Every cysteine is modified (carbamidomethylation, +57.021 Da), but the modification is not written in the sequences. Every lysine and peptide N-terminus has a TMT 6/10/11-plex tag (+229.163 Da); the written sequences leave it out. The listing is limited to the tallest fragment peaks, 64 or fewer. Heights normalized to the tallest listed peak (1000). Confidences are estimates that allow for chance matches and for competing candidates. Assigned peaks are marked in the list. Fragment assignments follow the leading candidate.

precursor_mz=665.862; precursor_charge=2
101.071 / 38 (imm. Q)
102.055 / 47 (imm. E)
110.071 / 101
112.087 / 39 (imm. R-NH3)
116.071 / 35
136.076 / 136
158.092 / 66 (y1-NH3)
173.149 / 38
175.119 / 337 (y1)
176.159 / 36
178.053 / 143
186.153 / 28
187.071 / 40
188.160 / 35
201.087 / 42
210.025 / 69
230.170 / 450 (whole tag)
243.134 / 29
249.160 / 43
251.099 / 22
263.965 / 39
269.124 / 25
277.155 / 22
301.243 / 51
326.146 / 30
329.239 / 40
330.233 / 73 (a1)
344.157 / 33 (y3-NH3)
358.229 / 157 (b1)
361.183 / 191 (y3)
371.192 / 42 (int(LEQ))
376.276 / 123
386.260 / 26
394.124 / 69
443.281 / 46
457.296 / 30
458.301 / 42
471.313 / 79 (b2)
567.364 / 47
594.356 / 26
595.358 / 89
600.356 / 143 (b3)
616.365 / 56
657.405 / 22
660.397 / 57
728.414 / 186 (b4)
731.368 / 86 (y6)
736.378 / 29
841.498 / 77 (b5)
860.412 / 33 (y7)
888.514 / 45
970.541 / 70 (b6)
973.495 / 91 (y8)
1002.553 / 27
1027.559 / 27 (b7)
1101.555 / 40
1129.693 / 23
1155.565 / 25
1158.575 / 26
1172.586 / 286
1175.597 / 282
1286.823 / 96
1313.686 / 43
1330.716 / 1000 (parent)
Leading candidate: QLEQLQ[+0.9840]GER
Assignment confidence: 99%
Other candidates: none found
Modifications: deamidation on Q6; Molecular formula: C53[13C]4H96N15[15N]O20; Monoisotopic mass: 1329.7091 Da; Explained intensity: 56%; From protein: Keratin, type II cytoskeletal 78 (KRT78, Q8N1N4); Location: 172-180; Neutral mass: 1329.709 Da; Order not fixed by the main ion series: none

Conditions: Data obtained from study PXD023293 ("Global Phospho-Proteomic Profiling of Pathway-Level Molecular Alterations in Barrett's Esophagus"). Origin (species): Homo sapiens. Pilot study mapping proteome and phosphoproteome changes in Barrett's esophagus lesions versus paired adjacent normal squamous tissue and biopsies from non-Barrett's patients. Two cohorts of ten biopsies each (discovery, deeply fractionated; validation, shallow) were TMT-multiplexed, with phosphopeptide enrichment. The sample: material: esophageal biopsy; multiplexed: Barrett's esophagus, paired adjacent normal and non-Barrett's control biopsies. Digestion enzyme: trypsin. The instrument in this experiment was Q Exactive HF-X. Peaks come from MaxQuant's processed lists, in which most multiply charged fragments are given as 1+.